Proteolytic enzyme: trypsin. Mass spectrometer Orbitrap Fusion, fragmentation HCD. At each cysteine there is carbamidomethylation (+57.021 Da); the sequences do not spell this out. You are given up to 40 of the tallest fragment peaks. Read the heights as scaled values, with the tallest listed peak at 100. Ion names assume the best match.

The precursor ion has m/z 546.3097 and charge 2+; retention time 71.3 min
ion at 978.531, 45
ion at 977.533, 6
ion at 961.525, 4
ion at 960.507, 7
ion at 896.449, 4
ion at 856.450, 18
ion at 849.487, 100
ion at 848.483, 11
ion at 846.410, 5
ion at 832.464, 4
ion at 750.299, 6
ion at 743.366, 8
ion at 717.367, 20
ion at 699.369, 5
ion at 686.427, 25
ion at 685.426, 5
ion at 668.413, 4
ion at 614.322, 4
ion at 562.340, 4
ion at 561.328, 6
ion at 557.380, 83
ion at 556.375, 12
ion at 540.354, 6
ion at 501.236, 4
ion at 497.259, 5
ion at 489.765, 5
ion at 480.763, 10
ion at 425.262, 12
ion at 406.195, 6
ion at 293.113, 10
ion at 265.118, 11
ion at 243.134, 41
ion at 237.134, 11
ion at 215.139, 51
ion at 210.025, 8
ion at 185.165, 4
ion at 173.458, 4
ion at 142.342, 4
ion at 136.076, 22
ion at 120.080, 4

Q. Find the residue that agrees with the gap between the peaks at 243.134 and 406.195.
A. They sit 163.061 apart, and that matches tyrosine (Y) (residue mass 163.063).

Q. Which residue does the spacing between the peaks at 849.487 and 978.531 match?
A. Spacing 129.044 -> glutamate (E), residue mass 129.043.

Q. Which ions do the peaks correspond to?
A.
| m/z | ion |
|---|---|
| 557.380 | y4 |
| 686.427 | y5 |
| 849.487 | y6 |
| 978.531 | y7 |
| 489.765 | y7 2+ |
| 243.134 | b2 |
| 406.195 | b3 |
| 540.354 | y4-NH3 |
| 668.413 | y5-H2O |
| 832.464 | y6-NH3 |
| 480.763 | y7-H2O 2+ |
| 215.139 | a2 |
| 265.118 | int. EY-CO |
| 293.113 | int. EY |
| 120.080 | Imm-F |
| 136.076 | Imm-Y |

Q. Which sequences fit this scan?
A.
1) IEYEPFR[Label:13C(6)]K[Label:2H(4)], probability 0.99